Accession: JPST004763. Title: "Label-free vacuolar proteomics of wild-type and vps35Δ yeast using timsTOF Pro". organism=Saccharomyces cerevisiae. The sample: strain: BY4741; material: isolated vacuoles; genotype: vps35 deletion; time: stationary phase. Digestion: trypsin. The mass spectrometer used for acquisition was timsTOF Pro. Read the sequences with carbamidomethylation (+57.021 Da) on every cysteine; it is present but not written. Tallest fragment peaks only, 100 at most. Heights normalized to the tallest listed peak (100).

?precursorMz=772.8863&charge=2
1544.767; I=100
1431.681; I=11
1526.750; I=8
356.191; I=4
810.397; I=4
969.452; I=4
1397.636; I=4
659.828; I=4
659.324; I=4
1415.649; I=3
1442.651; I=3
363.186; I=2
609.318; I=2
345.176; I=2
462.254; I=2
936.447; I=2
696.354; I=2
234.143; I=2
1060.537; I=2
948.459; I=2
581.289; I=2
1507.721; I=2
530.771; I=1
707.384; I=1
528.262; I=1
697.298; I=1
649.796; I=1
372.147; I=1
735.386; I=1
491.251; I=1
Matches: {"INQELHNSFVESK": 0.99}
Modifications: none | Molecular formula: C67H105N19O23 | Calculated mass: 1543.7631 Da | Precursor mass error: -3.2 ppm | Share of listed intensity explained: 82% | Bond coverage: 10 of 12 | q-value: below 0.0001 | Organism: Saccharomyces cerevisiae | Neutral mass: 1543.758 Da | Order not shown by the fragments: L5-H6, S12-K13
Interpreted peaks: 234.143 y2, 345.176 y3-H2O, 356.191 b3, 363.186 y3, 372.147 internal-NQE, 462.254 y4, 530.771 y9 2+, 581.289 b5-NH3, 609.318 y5, 659.324 y11 2+, 659.828 y11 2+ 13C, 696.354 y6, 810.397 y7, 936.447 b8, 1060.537 y9, 1431.681 y12, 1544.767 precursor